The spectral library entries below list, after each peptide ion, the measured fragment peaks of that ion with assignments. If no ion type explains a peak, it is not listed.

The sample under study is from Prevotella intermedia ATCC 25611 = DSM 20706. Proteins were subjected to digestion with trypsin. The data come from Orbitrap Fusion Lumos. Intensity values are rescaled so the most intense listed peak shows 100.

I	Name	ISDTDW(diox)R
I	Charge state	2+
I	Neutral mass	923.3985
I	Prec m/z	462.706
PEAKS
peak 86.096 100 = Imm-L/I
peak 173.128 22 = a2
peak 175.118 47 = y1
peak 201.123 15 = b2
peak 375.176 8 = y2-H2O
peak 393.189 30 = y2
peak 609.264 13 = y4
peak 724.289 13 = y5
peak 793.313 10 = y6-H2O
peak 811.322 51 = y6
Assignment confidence: 90%

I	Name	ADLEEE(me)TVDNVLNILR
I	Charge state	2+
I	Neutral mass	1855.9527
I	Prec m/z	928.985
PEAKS
peak 175.119 29 = y1
peak 185.165 10 = int VL-CO
peak 187.071 11 = b2
peak 201.123 24 = int TV
peak 213.160 17 = int VL
peak 215.103 9 = int VD
peak 215.139 11 = int LE-CO
peak 229.119 15 = int DL
peak 243.134 23 = int LE
peak 259.092 13 = int EE
peak 272.161 9 = a3
peak 288.203 21 = y2
peak 300.156 33 = b3
peak 329.145 15 = int VDN
peak 341.219 10 = int LNI
peak 358.162 9 = int DLE
peak 372.177 22 = int LEE
peak 401.203 10 = a4
peak 401.287 15 = y3
peak 411.188 14 = b4-H2O
peak 429.198 23 = b4
peak 515.331 27 = y4
peak 558.244 11 = b5
peak 628.416 33 = y5
peak 727.486 15 = y6
peak 784.337 12 = b7-H2O
peak 841.527 68 = y7
peak 956.554 92 = y8
peak 1055.623 65 = y9
peak 1156.669 100 = y10
peak 1282.706 9 = y11-NH3
peak 1299.728 67 = y11
peak 1410.770 8 = y12-H2O
peak 1411.761 9 = y12-H2O 13C
peak 1428.770 52 = y12
peak 1557.811 15 = y13
Assignment confidence: 90%